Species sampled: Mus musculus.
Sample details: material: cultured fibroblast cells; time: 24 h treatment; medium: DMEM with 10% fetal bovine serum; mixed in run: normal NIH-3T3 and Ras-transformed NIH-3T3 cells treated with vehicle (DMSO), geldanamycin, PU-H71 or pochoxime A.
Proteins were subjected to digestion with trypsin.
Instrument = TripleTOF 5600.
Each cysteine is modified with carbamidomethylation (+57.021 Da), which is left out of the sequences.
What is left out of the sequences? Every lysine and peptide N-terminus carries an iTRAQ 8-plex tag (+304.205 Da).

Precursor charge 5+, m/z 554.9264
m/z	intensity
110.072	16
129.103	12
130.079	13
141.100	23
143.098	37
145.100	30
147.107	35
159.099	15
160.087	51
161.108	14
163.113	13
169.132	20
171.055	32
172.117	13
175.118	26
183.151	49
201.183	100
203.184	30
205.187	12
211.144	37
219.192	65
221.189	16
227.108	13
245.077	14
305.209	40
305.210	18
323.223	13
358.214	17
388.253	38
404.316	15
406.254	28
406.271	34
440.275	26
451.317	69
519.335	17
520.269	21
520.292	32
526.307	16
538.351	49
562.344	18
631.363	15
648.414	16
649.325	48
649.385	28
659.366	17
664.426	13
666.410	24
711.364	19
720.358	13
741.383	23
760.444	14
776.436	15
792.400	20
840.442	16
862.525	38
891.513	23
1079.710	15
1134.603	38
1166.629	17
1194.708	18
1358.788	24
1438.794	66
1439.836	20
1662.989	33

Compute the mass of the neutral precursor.
From (m/z − 1.00728) × 5 we get 2769.596 Da.

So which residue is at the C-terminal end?
Residue: lysine (K).

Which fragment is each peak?
451.317: y1 +K, 538.351: y2 +S, 666.410: y3 +Q, 862.525: y5 +PV, 406.254: b1 +T, 519.335: b2 +L, 1079.710: b4 +QK, 1194.708: b5 +D, 1438.794: b7 +ED, 776.436: b8++ +I, 649.385: y3-NH3, 792.400: int(KDED), 305.210: intact tag

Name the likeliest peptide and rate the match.
TLQKDEDIPLFPVQSK (prob. 0.99)

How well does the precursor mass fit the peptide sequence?
The mass error is -3.2 ppm, as the calculated m/z is 554.9282.

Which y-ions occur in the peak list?
y1, y2, y3 and y5.